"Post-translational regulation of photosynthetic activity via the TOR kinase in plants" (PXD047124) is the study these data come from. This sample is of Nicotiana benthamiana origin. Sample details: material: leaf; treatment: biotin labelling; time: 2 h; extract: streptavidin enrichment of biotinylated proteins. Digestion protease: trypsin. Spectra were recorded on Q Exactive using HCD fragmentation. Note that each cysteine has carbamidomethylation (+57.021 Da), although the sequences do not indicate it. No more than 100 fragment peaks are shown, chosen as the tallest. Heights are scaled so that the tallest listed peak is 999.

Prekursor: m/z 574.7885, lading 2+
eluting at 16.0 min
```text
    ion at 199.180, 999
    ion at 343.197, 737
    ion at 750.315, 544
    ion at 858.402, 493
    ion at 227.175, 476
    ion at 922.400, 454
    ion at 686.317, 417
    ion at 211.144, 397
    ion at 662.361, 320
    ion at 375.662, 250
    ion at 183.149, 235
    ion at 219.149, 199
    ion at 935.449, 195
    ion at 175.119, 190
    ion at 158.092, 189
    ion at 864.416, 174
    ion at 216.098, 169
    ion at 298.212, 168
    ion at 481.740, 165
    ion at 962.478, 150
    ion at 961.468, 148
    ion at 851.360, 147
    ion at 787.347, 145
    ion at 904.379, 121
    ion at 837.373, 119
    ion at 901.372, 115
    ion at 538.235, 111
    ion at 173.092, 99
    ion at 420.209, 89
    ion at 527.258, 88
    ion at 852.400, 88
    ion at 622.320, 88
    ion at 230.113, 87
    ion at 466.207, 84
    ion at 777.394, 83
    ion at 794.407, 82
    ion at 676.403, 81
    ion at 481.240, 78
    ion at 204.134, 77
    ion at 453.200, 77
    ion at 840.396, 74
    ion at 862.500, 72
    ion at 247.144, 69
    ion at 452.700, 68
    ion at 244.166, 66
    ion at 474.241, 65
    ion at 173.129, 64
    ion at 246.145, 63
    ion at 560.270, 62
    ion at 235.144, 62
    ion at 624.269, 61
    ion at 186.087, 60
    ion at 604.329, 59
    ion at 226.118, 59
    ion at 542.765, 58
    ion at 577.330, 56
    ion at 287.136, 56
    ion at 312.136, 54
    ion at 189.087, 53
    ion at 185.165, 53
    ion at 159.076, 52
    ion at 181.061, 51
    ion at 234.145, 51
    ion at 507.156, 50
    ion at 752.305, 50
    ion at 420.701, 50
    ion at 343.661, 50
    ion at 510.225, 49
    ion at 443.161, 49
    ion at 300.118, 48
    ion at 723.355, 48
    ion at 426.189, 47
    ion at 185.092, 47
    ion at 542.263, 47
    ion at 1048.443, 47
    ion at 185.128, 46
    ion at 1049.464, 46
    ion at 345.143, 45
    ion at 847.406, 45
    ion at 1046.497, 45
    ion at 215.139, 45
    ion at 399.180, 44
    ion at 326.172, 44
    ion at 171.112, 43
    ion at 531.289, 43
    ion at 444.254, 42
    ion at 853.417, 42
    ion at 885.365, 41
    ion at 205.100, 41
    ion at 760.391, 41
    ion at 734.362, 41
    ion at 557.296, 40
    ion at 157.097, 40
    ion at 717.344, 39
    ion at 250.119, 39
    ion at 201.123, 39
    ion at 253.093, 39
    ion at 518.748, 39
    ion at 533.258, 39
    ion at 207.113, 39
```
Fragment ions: 244.166 -> y2 +PK; 538.235 -> y4 +M(+15.99)M(+15.99); 750.315 -> y6 +PD; 375.662 -> y6^2; 851.360 -> y7 +T; 426.189 -> y7^2; 922.400 -> y8 +A; 227.175 -> b2 +LI; 298.212 -> b3 +A; 474.241 -> y4-64; 686.317 -> y6-64; 343.661 -> y6-64^2; 858.402 -> y8-64; 452.700 -> y8-18^2; 199.180 -> a2; 507.156 -> internal PDM(+15.99)M(+15.99); 453.200 -> y8-18^2 isotope
Sequence: LIATPDM(+15.99)M(+15.99)PK (very strong, 99%)
Modifications: oxidation on M7 and oxidation on M8; Elemental formula: C49H85N11O16S2; Theoretical neutral mass: 1147.5617 Da; Precursor mass error: +0.6 ppm; Matched intensity: 38%; Backbone bonds with an ion: 5 of 9; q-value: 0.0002